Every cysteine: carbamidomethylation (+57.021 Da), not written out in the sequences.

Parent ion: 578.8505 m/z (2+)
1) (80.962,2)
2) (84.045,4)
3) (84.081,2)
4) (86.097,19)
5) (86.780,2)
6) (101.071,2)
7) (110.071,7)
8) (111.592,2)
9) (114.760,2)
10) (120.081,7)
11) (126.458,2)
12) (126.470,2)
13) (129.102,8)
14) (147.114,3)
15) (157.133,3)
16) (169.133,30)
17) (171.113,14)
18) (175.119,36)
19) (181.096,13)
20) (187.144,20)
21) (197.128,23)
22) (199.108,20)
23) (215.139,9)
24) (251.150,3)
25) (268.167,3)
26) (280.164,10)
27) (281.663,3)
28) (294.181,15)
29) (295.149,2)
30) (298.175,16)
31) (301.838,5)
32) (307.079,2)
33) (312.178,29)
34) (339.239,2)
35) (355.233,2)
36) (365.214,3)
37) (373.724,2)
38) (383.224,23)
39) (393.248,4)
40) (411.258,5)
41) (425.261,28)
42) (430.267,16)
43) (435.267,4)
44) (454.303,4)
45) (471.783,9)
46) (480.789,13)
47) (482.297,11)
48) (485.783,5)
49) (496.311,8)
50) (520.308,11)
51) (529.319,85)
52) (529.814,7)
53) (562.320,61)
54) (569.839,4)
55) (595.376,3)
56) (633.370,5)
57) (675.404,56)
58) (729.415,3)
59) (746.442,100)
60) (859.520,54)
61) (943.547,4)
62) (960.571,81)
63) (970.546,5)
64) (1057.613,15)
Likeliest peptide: VPTLAIHLHR, very high
Mods: none | Backbone bonds with an ion: 9 of 9 | Taxon: Sordaria macrospora | Observed mass: 1155.686 Da | Order not shown by the fragments: none
Marked peaks: 746.442 is y6+, 529.319 is y9++, 960.571 is y8+, 562.320 is y4+, 675.404 is y5+, 859.520 is y7+, 175.119 is y1+, 169.133 is a2+, 312.178 is y2+, 425.261 is y3+, 197.128 is b2+, 187.144 is internal-TL-CO, 199.108 is internal-PT, 86.097 is immonium L/I, 298.175 is b3+, 430.267 is y7++, 171.113 is internal-PT-CO, 480.789 is y8++, 181.096 is internal-PT-H2O, 482.297 is b5+, 520.308 is y9-H2O++, 280.164 is b3-H2O+, 471.783 is y8-H2O++, 215.139 is internal-TL, 496.311 is internal-PTLAI, 110.071 is immonium H, 633.370 is internal-PTLAIH, 411.258 is b4+, 454.303 is a5+, 435.267 is internal-LAIH, 943.547 is y8-NH3+, 393.248 is b4-H2O+, 569.839 is prec-H2O++, 251.150 is internal-IH, 595.376 is b6+, 365.214 is y6-NH3++, 729.415 is y6-NH3+, 373.724 is y6++, 295.149 is y2-NH3+

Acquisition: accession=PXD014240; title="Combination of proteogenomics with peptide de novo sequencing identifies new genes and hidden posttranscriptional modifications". organism=Sordaria macrospora. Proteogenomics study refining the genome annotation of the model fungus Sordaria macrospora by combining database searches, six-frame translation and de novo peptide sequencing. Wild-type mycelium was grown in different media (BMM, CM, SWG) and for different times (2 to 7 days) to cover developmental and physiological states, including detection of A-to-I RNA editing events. Recorded for this sample: strain: R19027 (wild type); genotype: wild type; genome: PRJNA391581; material: mycelium; time: 7 days; medium: BMM liquid medium; method: trypsin digestion, pH 8. Digestion was done with trypsin.